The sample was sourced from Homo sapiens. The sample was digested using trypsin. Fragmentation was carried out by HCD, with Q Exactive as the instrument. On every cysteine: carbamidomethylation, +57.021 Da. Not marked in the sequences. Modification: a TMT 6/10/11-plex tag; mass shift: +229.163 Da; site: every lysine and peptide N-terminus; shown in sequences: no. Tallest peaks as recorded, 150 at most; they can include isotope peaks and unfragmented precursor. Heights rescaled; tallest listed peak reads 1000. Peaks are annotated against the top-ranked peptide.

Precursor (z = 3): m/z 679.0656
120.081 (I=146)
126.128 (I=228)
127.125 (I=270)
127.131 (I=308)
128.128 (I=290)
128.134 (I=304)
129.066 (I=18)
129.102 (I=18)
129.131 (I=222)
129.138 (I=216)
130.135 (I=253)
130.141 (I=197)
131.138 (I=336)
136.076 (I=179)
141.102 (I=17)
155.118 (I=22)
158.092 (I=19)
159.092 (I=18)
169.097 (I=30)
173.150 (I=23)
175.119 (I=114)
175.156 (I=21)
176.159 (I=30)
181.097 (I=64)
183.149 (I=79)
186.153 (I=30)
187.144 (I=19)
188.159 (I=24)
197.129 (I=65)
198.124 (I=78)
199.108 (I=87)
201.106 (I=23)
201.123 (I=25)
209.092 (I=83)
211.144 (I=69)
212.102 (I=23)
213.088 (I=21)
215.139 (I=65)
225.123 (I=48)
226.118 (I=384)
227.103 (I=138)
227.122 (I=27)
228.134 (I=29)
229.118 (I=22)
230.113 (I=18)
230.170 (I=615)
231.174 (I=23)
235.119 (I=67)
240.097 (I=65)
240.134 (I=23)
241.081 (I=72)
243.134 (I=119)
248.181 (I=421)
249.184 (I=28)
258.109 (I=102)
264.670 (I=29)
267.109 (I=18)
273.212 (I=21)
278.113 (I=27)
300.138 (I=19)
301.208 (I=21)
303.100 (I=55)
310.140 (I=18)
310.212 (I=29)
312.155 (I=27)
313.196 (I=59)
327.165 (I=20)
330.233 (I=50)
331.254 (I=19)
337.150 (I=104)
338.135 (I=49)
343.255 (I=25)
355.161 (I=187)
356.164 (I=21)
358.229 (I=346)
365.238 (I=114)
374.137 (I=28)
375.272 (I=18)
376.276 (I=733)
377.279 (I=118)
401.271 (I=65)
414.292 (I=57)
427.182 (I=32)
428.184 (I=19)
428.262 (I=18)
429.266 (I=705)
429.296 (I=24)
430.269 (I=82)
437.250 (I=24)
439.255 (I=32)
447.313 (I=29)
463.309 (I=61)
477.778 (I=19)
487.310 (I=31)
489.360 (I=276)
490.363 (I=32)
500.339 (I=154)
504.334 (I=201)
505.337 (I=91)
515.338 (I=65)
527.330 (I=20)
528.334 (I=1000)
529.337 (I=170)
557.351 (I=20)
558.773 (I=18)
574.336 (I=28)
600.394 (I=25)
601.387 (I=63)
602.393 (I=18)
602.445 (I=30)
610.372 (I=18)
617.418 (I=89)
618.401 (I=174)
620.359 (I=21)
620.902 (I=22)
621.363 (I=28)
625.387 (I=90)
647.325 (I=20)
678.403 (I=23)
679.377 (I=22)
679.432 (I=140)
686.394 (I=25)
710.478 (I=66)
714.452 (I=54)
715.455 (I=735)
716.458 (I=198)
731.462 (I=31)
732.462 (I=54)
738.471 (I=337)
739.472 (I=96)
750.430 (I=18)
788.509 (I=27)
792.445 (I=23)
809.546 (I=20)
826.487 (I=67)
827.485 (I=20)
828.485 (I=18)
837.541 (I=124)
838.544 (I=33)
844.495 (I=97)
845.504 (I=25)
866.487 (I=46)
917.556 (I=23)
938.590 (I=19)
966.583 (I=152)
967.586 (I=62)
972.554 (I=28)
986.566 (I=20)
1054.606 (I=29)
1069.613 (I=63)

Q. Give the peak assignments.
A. 126.13 = reporter ion | 127.13 = reporter ion | 127.13 = reporter ion | 128.13 = reporter ion | 128.13 = reporter ion | 129.13 = reporter ion | 129.14 = reporter ion | 130.14 = reporter ion | 130.14 = reporter ion | 131.14 = reporter ion | 183.15 = PI-28 internal | 197.13 = VP internal | 198.12 = PQ-28 internal | 199.11 = EP-28 internal | 201.12 = VE-28 internal | 209.09 = EP-18 internal | 211.14 = PI internal | 215.14 = EI-28 internal | 225.12 = EI-18 internal | 226.12 = PQ internal | 227.10 = EP internal | 227.12 = PQ internal iso1 | 229.12 = VE internal | 230.11 = QE-28 internal | 230.17 = intact tag | 231.17 = intact tag iso1 | 240.10 = QE-18 internal | 243.13 = EI internal | 258.11 = QE internal | 310.21 = VPI internal | 330.23 = a1 | 337.15 = EPQ-18 internal | 355.16 = EPQ internal | 356.16 = EPQ internal iso1 | 358.23 = b1 | 376.28 = y1 | 377.28 = y1 iso1 | 401.27 = a2 | 429.27 = b2 | 430.27 = b2 iso1 | 439.26 = PIVE internal | 477.78 = y6-18^2 | 489.36 = y2 | 490.36 = y2 iso1 | 500.34 = a3 | 528.33 = b3 | 529.34 = b3 iso1 | 600.39 = y3-18 | 618.40 = y3 | 625.39 = b4 | 710.48 = a5 | 715.46 = y4 | 716.46 = y4 iso1 | 738.47 = b5 | 739.47 = b5 iso1 | 809.55 = a6 | 826.49 = y5-18 | 827.49 = y5-18 iso1 | 828.49 = y5-18 iso2 | 837.54 = b6 | 838.54 = b6 iso1 | 844.50 = y5 | 845.50 = y5 iso1 | 938.59 = a7 | 966.58 = b7 | 967.59 = b7 iso1 | 972.55 = y6 | 1069.61 = y7

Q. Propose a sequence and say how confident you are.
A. QAVPIVEPQEPEIK [99%]

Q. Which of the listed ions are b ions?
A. b1, b2, b3, b4, b5, b6 and b7.

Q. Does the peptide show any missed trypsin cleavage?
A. No missed cleavages.

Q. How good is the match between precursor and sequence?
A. Compared with the calculated m/z (679.0662), the error amounts to -0.8 ppm.